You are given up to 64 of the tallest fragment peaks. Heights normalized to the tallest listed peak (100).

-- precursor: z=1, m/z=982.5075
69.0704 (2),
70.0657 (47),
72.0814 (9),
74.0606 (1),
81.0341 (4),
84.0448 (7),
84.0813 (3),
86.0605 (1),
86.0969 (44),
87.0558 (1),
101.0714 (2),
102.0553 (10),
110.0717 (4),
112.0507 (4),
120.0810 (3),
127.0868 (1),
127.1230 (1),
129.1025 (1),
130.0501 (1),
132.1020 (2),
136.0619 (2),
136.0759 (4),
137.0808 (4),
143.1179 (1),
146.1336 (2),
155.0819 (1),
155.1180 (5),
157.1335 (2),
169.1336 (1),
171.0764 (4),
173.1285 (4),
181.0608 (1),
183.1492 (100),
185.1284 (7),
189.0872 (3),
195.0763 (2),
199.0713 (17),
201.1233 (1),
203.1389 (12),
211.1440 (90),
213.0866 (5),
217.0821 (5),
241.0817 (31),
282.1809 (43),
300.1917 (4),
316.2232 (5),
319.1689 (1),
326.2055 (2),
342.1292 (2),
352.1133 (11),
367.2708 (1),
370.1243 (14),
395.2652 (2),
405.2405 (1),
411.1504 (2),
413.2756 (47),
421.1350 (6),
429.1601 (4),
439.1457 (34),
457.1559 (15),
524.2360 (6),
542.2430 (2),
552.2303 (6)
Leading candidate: [Gln->pyro-Glu]-QEESIPIAL
Confidence: 99%
Alternatives: none
PTMs: cyclisation to pyroglutamate on the N-terminus | Elemental formula: C44H71N9O16 | Error: -1.7 ppm | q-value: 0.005 | Protein match: Probable ATP-dependent RNA helicase DDX6 (DDX6, P26196) | Species: Homo sapiens | Precursor neutral mass: 981.500 Da | Order taken from the database: Q1-E2
Marked peaks: 70.0657 (imm P), 84.0448 (a1), 86.0969 (imm L/I), 101.0714 (imm Q), 102.0553 (imm E), 132.1020 (y1), 173.1285 (int. SI-CO), 183.1492 (int. IP-CO), 185.1284 (y2-H2O), 189.0872 (int. ES-CO), 199.0713 (int. ES-H2O), 201.1233 (int. SI), 203.1389 (y2), 211.1440 (int. IP), 213.0866 (a2), 217.0821 (int. ES), 241.0817 (b2), 282.1809 (int. PIA), 316.2232 (y3), 342.1292 (a3), 370.1243 (b3), 395.2652 (y4-H2O), 413.2756 (y4), 429.1601 (a4), 439.1457 (b4-H2O), 457.1559 (b4), 552.2303 (b5-H2O)

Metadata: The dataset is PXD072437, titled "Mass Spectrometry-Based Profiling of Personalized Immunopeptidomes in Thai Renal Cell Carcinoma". The biological source of the sample is Homo sapiens. Sample conditions: material: kidney tumour tissue; clinical group: renal cell carcinoma; extract: HLA class I immunopeptides (W6/32 immunoprecipitation); fraction: 5. Enzyme field: none; sample not digested. Acquisition was done on Q Exactive HF.